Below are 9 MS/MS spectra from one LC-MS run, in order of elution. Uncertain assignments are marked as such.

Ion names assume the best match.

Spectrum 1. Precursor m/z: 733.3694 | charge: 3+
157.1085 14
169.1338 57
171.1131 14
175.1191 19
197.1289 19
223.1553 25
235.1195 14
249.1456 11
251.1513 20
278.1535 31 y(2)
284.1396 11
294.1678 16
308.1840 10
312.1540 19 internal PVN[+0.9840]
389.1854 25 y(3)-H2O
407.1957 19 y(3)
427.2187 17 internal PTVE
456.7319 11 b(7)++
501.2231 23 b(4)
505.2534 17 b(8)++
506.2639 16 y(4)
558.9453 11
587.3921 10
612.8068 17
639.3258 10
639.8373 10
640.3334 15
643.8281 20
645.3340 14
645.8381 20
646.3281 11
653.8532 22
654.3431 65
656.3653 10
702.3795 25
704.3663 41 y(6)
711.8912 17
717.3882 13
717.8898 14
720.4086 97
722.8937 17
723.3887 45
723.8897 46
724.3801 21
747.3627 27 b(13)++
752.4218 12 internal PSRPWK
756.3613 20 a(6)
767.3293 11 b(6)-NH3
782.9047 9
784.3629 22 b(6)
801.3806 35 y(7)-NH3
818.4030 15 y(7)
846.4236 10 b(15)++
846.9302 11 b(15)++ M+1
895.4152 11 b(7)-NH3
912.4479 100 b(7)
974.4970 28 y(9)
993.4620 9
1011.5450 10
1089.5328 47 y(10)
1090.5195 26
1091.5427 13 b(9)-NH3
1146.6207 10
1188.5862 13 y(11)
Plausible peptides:
- C[+57.0215]PSRPWKPVN[+0.9840]GVNPTVEMK selected as M+1	90%
Molecular formula: C96H153N27O28S2

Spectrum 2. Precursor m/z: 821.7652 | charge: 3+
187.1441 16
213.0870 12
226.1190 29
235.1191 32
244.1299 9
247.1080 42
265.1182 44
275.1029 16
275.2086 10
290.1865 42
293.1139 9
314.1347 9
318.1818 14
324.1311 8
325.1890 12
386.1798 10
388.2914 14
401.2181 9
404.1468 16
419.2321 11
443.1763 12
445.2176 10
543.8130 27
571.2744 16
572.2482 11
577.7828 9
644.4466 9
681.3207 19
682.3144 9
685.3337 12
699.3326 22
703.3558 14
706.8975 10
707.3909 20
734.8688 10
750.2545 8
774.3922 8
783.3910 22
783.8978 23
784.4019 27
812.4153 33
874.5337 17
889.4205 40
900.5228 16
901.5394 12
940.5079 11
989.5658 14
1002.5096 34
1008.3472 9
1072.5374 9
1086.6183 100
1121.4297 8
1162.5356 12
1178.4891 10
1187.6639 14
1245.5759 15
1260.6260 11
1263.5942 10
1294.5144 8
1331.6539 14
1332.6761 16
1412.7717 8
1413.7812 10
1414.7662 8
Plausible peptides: unknown

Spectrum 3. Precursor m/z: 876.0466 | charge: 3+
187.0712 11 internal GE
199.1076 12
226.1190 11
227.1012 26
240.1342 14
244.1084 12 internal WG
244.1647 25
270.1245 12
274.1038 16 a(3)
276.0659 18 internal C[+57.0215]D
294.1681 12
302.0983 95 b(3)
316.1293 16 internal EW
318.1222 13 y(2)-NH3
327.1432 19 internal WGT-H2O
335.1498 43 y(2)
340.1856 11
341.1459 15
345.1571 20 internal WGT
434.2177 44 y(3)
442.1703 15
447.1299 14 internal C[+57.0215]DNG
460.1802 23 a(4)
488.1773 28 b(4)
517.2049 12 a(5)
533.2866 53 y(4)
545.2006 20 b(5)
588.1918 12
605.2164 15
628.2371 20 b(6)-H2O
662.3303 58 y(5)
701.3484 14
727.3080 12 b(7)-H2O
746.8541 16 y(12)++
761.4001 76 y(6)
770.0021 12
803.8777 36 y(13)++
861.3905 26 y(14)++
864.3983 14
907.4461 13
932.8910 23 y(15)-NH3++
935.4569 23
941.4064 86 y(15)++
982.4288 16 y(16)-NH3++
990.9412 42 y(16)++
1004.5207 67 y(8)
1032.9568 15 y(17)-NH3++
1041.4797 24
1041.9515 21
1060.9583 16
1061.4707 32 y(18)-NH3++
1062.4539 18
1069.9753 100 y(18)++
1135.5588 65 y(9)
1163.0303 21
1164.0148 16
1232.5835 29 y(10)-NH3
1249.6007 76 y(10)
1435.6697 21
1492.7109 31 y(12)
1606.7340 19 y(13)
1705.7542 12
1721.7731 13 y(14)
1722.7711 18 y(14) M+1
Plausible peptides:
- N[+0.9840]GEWGTVC[+57.0215]DNGWNMKDVEVVC[+57.0215]R	95%
Molecular formula: C109H164N32O38S3
Protein: CD5 molecule like (CD5L, A6QNW7)

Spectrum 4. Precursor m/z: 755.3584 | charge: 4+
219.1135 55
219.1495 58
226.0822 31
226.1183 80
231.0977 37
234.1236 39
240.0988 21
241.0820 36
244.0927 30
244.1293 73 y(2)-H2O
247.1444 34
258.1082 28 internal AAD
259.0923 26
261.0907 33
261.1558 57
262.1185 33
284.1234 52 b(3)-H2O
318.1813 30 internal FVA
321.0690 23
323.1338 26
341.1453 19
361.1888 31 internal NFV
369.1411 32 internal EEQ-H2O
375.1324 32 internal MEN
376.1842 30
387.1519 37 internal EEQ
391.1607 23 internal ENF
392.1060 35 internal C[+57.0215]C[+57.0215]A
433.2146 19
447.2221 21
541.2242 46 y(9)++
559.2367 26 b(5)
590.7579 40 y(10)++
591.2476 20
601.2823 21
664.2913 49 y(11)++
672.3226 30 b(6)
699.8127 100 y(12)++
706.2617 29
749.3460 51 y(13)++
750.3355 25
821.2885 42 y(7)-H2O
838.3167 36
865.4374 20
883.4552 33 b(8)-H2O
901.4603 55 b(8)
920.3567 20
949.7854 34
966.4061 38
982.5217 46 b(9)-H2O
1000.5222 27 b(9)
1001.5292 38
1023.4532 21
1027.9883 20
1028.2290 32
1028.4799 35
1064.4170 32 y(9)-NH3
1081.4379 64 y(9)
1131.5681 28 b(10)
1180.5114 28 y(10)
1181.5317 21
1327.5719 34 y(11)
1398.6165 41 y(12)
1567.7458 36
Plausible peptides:
- ATEEQLKTVMENFVAFVGK[+57.0215]C[+57.0215]C[+57.0215]AADDK	25%
- ATEEQLKTVMENFVAFVGKC[+57.0215]C[+57.0215]AAD[+57.0215]DK	10%
- another sequence or form	65%

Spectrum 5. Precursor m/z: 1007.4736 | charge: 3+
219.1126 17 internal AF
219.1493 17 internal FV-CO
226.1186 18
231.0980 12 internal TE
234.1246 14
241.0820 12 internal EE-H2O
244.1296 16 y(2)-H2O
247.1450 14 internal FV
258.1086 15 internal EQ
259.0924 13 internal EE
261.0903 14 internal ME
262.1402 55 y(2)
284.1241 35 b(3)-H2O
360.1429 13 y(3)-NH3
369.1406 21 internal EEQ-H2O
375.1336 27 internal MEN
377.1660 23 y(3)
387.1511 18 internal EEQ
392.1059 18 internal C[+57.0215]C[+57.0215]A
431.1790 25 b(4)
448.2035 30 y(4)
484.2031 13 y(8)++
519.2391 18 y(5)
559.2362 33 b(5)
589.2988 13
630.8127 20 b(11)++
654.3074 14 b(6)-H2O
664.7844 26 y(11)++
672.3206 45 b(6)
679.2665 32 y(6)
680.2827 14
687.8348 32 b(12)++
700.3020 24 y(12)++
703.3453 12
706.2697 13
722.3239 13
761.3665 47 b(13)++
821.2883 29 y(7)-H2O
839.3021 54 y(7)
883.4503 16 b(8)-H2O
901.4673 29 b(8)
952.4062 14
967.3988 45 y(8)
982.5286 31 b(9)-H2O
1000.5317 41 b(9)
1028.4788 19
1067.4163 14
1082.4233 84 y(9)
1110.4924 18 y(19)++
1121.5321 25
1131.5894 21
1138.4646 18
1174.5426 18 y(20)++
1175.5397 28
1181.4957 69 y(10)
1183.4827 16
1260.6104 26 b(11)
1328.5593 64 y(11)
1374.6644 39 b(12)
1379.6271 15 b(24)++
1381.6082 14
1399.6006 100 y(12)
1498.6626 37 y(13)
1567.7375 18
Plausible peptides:
- ATEEQLKTVMENFVAFVDKC[+57.0215]C[+57.0215]AADDK selected as M+1	99%
Molecular formula: C128H203N33O45S3
Protein: Albumin (ALB, P02769)

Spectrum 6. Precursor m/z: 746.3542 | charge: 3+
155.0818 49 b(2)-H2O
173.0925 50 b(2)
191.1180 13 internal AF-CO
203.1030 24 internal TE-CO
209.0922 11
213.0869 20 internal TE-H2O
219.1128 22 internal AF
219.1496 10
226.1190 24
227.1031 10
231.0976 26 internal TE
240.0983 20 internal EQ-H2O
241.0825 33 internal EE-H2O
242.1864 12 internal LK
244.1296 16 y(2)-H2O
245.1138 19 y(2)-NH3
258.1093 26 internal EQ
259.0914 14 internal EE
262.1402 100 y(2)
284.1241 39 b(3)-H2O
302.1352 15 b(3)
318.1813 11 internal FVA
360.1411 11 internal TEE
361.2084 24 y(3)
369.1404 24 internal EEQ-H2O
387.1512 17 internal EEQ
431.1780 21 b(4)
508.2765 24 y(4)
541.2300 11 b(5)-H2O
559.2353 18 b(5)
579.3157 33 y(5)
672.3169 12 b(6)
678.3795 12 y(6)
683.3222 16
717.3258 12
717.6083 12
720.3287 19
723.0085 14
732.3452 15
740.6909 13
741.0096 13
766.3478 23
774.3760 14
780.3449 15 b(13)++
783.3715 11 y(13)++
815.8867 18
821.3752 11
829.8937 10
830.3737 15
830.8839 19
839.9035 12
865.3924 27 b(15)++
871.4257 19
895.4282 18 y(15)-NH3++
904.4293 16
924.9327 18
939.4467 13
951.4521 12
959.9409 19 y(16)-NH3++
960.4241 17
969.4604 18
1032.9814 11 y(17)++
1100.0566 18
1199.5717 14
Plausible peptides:
- ATEEQLKTVMENFVAFVDK with a calcium ion in place of two protons (+37.947 Da); the site is not settled	90%
Protein: Albumin (ALB, P02769)

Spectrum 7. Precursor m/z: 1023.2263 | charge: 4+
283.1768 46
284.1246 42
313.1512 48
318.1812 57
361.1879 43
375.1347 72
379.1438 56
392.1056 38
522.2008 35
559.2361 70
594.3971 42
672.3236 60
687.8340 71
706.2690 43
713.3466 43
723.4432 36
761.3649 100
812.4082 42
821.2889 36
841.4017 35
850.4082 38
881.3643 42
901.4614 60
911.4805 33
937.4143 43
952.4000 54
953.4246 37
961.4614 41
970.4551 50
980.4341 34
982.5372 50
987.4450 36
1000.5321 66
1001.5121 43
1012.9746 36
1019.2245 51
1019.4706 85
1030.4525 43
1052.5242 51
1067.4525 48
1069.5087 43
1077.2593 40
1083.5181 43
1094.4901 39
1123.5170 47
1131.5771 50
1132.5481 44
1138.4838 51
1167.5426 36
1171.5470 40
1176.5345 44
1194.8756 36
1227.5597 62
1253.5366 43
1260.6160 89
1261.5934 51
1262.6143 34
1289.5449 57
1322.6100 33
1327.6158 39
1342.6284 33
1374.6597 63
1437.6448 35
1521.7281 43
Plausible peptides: unassigned

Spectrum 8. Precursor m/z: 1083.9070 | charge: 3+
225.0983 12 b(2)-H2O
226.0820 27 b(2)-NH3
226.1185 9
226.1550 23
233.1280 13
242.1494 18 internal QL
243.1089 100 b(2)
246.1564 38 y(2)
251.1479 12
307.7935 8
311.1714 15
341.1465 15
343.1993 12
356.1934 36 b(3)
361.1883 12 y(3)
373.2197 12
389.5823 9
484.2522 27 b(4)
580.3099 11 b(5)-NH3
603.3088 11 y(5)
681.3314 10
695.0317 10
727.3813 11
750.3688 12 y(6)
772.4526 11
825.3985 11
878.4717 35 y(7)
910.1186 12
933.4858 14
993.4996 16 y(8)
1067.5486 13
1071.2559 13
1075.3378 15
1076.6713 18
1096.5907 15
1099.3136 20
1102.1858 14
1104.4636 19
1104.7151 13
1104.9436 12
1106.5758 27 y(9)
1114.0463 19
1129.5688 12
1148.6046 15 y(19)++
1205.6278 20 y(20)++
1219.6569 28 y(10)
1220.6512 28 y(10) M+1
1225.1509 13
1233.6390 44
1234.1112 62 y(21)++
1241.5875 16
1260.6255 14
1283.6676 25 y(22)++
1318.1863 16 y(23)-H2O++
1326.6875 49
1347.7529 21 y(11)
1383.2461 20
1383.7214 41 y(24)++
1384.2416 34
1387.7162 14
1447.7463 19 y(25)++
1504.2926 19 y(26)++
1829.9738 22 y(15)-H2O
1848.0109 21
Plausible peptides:
- NQLQLSVGNAMFVQ[+0.9840]EELKLLDKFIEDAR	45%
- NQLQLSVGN[+0.9840]AMFVQEELKLLDKFIEDAR	20%
- NQLQLSVGNAMFVQEELKLLDKFIEDAR selected as M+1	20%
- another sequence or form	15%

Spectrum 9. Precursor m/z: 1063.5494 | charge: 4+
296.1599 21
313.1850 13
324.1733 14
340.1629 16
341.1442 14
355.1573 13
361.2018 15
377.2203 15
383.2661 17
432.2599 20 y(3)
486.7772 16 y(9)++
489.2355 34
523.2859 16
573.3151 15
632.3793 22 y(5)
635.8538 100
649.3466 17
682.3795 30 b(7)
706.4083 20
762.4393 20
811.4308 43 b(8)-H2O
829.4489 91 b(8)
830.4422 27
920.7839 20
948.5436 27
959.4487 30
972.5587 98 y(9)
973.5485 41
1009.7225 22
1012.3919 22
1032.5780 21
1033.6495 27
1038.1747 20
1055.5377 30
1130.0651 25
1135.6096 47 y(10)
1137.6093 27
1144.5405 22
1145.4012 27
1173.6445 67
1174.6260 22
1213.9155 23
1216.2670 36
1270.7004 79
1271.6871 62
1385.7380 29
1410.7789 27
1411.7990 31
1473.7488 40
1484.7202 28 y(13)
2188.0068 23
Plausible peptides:
- SPPSVTLFPPSTEELN[+0.9840]GNKATLVC[+57.0215]LISDFYPGSVTVVWK	35%
- SPPSVTLFPPSTEELNGNKATLVC[+57.0215]LISDFYPGSVTVVWK selected as M+1	15%
- SPPSVTLFPPSTEELNGN[+0.9840]KATLVC[+57.0215]LISDFYPGSVTVVWK	5%
- another sequence or form	45%

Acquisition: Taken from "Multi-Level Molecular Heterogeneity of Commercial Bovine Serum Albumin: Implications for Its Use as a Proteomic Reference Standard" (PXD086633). The analysed material came from Bos taurus. Conditions of this sample: material: commercial serum albumin preparation; commercial source: Merck-Sigma; extract: reduced, carbamidomethylated, trypsin digest. Digestion protease: trypsin. Run on Q Exactive, fragmented with HCD.